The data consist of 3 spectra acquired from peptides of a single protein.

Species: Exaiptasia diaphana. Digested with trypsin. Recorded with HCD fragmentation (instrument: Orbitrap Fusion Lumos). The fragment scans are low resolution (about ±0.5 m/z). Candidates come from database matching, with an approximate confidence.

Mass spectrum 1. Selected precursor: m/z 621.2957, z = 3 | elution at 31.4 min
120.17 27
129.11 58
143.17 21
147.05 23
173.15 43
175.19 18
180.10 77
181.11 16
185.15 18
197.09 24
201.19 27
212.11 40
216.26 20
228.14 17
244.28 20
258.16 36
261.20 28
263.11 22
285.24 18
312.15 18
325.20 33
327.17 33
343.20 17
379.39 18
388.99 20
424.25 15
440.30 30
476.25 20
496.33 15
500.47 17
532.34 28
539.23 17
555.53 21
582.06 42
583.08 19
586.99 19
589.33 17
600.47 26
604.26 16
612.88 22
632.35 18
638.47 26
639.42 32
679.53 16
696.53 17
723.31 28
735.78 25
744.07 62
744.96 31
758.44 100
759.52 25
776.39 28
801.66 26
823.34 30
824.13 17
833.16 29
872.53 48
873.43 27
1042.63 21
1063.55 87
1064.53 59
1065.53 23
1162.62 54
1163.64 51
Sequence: IM[Oxidation]DPNIVGTEHYETAR
Confidence: very strong, 99%
Assignments:
120.17 27 ?
129.11 58 ?
143.17 21 ?
147.05 23 ?
173.15 43 ?
175.19 18 y1
180.10 77 ?
181.11 16 ?
185.15 18 ?
197.09 24 ?
201.19 27 ?
212.11 40 ?
216.26 20 ?
228.14 17 ?
244.28 20 ?
258.16 36 ?
261.20 28 b2
263.11 22 ?
285.24 18 ?
312.15 18 ?
325.20 33 ?
327.17 33 ?
343.20 17 ?
379.39 18 ?
388.99 20 y6^2
424.25 15 ?
440.30 30 ?
476.25 20 y4
496.33 15 y13^3
500.47 17 ?
532.34 28 y9^2
539.23 17 ?
555.53 21 ?
582.06 42 y10^2
583.08 19 ?
586.99 19 ?
589.33 17 ?
600.47 26 ?
604.26 16 ?
612.88 22 ?
632.35 18 ?
638.47 26 y11^2
639.42 32 y5
679.53 16 ?
696.53 17 ?
723.31 28 ?
735.78 25 ?
744.07 62 y13^2
744.96 31 ?
758.44 100 b13^2
759.52 25 ?
776.39 28 y6
801.66 26 y14^2
823.34 30 ?
824.13 17 ?
833.16 29 ?
872.53 48 ?
873.43 27 ?
1042.63 21 ?
1063.55 87 y9
1064.53 59 y9 M+1
1065.53 23 ?
1162.62 54 y10
1163.64 51 ?

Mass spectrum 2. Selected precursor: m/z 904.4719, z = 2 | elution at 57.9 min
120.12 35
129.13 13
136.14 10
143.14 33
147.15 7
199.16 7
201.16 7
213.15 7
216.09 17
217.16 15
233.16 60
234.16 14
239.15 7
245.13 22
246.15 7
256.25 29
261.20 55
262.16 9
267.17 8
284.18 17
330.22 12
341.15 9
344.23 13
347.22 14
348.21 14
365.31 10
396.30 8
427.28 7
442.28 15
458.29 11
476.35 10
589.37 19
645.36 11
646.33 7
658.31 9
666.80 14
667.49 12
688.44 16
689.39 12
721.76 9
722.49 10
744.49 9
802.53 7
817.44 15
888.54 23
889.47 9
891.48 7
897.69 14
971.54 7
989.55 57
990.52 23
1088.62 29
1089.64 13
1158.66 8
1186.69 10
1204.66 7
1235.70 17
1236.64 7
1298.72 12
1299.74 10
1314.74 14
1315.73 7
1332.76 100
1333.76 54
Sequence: FLSQPFVTAEVFTGHK
Confidence: very strong, 99%
Assignments:
120.12 35 ?
129.13 13 y1-18
136.14 10 ?
143.14 33 ?
147.15 7 y1
199.16 7 ?
201.16 7 ?
213.15 7 ?
216.09 17 ?
217.16 15 ?
233.16 60 a2
234.16 14 ?
239.15 7 ?
245.13 22 ?
246.15 7 ?
256.25 29 ?
261.20 55 b2
262.16 9 ?
267.17 8 y2-17
284.18 17 y2
330.22 12 b3-18
341.15 9 y3
344.23 13 ?
347.22 14 ?
348.21 14 b3
365.31 10 ?
396.30 8 ?
427.28 7 ?
442.28 15 y4
458.29 11 b4-18
476.35 10 b4
589.37 19 y5
645.36 11 ?
646.33 7 ?
658.31 9 ?
666.80 14 y12^2
667.49 12 ?
688.44 16 y6
689.39 12 ?
721.76 9 ?
722.49 10 ?
744.49 9 ?
802.53 7 b7-17
817.44 15 y7
888.54 23 y8
889.47 9 y8 M+1
891.48 7 ?
897.69 14 ?
971.54 7 y9-18
989.55 57 y9
990.52 23 y9 M+1
1088.62 29 y10
1089.64 13 y10 M+1
1158.66 8 ?
1186.69 10 ?
1204.66 7 ?
1235.70 17 y11
1236.64 7 y11 M+1
1298.72 12 ?
1299.74 10 ?
1314.74 14 y12-18
1315.73 7 ?
1332.76 100 y12
1333.76 54 y12 M+1

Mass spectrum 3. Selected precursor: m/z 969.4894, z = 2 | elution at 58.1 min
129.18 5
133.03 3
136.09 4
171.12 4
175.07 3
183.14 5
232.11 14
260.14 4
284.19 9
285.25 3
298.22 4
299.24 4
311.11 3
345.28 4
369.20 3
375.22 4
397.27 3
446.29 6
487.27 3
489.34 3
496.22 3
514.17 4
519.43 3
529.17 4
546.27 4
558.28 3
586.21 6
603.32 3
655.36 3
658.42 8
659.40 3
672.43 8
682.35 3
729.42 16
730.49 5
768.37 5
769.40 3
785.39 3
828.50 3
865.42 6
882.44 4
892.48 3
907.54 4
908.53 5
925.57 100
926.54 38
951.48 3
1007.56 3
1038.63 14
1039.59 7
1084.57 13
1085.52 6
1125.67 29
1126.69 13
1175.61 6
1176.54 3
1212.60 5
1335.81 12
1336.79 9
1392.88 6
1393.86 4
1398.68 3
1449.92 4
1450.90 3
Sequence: C[Carbamidomethyl]VDNGGPISIPVGPETLGR
Confidence: very strong, 99%
Assignments:
129.18 5 ?
133.03 3 a1
136.09 4 ?
171.12 4 ?
175.07 3 y1
183.14 5 ?
232.11 14 a2 or y2
260.14 4 b2
284.19 9 ?
285.25 3 ?
298.22 4 ?
299.24 4 ?
311.11 3 ?
345.28 4 y3
369.20 3 ?
375.22 4 b3
397.27 3 ?
446.29 6 y4
487.27 3 ?
489.34 3 b4
496.22 3 ?
514.17 4 ?
519.43 3 ?
529.17 4 b5-17
546.27 4 b5
558.28 3 y5-17
586.21 6 b6-17
603.32 3 b6
655.36 3 y6-17
658.42 8 ?
659.40 3 ?
672.43 8 y6
682.35 3 b7-18
729.42 16 y7
730.49 5 y7 M+1
768.37 5 ?
769.40 3 ?
785.39 3 a8
828.50 3 y8
865.42 6 ?
882.44 4 b9-18
892.48 3 ?
907.54 4 y9-18
908.53 5 y9-17
925.57 100 y9
926.54 38 y9 M+1
951.48 3 ?
1007.56 3 ?
1038.63 14 y10
1039.59 7 y10 M+1
1084.57 13 ?
1085.52 6 ?
1125.67 29 y11
1126.69 13 y11 M+1
1175.61 6 ?
1176.54 3 ?
1212.60 5 ?
1335.81 12 y13
1336.79 9 y13 M+1
1392.88 6 y14
1393.86 4 y14 M+1
1398.68 3 ?
1449.92 4 y15
1450.90 3 y15 M+1

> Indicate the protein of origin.
ATP synthase subunit beta (A0A913WY50).

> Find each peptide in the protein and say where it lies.
CVDNGGPISIPVGPETLGR (137-155), IMDPNIVGTEHYETAR (419-434), FLSQPFVTAEVFTGHK (475-490).

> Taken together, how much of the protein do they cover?
Coverage: 51 of 540 residues, 9%.